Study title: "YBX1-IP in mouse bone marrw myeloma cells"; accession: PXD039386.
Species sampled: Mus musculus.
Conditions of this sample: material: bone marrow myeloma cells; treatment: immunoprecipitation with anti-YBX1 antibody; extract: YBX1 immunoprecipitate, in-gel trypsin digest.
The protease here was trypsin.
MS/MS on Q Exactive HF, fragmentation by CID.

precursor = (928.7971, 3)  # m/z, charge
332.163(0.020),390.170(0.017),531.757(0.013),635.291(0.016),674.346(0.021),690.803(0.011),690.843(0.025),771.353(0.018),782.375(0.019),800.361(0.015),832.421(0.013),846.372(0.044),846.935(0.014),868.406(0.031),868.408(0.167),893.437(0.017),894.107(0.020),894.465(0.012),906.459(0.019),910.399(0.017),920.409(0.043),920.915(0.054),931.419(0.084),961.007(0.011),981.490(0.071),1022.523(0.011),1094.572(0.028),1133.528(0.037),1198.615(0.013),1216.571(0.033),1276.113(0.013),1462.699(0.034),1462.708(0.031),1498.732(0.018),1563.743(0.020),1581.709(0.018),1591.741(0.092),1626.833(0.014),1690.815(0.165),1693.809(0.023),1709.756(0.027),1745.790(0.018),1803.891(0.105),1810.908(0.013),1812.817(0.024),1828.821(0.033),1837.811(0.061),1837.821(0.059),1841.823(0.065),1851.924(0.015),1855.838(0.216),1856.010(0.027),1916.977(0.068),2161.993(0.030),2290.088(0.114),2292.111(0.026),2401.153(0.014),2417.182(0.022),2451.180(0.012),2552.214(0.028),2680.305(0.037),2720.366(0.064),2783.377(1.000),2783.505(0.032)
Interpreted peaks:
mz,ion
390.170,b3
531.757,b9²⁺
674.346,b12²⁺
771.353,y6
868.406,y7
893.437,b16-H2O²⁺
981.490,y8
1022.523,y18²⁺
1094.572,y9
1133.528,b10
1462.699,b13
1563.743,a14
1591.741,b14
1690.815,b15
1803.891,b16
1916.977,b17
Match: M(ox)EIVDHALHALTDEVIIPHSGWER, 90%
Mods: oxidation on M1
Elemental formula: C123H190N34O38S
Mass error: -0.2 ppm
Precursor neutral mass: 2783.369 Da
Order taken from the database: M1-I3, V4-H6, A7-H9, L11-T12, H19-R24